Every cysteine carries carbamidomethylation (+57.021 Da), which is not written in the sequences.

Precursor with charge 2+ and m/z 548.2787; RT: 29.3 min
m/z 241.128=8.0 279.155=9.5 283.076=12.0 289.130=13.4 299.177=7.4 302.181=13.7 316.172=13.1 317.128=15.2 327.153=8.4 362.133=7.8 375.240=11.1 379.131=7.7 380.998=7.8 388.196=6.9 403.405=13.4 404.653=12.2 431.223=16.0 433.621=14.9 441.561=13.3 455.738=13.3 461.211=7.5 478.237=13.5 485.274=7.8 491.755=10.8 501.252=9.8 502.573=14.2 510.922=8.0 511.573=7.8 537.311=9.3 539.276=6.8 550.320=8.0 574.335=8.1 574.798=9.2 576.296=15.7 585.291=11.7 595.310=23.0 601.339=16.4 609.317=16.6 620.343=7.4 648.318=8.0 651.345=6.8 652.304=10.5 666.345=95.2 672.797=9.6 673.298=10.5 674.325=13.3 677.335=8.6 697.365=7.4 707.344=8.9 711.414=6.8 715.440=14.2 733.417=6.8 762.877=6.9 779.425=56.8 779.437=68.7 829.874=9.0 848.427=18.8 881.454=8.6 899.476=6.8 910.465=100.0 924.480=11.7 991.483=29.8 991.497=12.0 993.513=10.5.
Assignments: 595.310 y5, 666.345 y6, 779.425 y7, 910.465 y8, 455.738 y8++, 317.128 b3, 501.252 b5, 478.237 y4-H2O, 289.130 a3, 539.276 precursor-H2O++
Rank 1: NAMLAVYEGK
Confidence: strong
Modifications: none | Molecular formula: C48H78N12O15S | Monoisotopic mass: 1094.5430 Da | Precursor error: -0.2 ppm | Share of listed intensity explained: 35% | Backbone bonds with an ion: 4 of 9 | Observed mass: 1094.543 Da

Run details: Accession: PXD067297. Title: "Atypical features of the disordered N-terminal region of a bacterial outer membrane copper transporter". The sample is from Caulobacter vibrioides NA1000. Proteolytic enzyme: trypsin. Measured on timsTOF Pro.